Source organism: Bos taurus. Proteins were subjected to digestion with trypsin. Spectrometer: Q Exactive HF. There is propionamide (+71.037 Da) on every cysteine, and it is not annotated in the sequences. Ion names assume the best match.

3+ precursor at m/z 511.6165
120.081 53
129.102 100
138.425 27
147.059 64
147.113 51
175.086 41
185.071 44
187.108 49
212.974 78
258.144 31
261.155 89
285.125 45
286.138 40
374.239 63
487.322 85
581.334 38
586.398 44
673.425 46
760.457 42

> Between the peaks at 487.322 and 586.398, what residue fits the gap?
Gap of 99.076 observed, consistent with residue mass 99.068 for valine (V).

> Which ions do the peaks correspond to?
mz,ion
129.102,y1-H2O+
147.113,y1+
187.108,a2+
261.155,y2+
286.138,int(DGL)
374.239,y3+
487.322,y4+
581.334,b6-H2O+
586.398,y5+
673.425,y6+
760.457,y7+

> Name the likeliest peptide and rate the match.
VDGLLTCSSVLINK
Assignment confidence: secure, 99%
Lower-ranked matches: -

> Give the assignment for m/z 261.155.
m/z 261.155 corresponds to y2+, i.e. the last 2 residues (NK), charge 1+.

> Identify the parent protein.
N(G),N(G)-dimethylarginine dimethylaminohydrolase 1 (DDAH1, P56965), residues 268 to 281.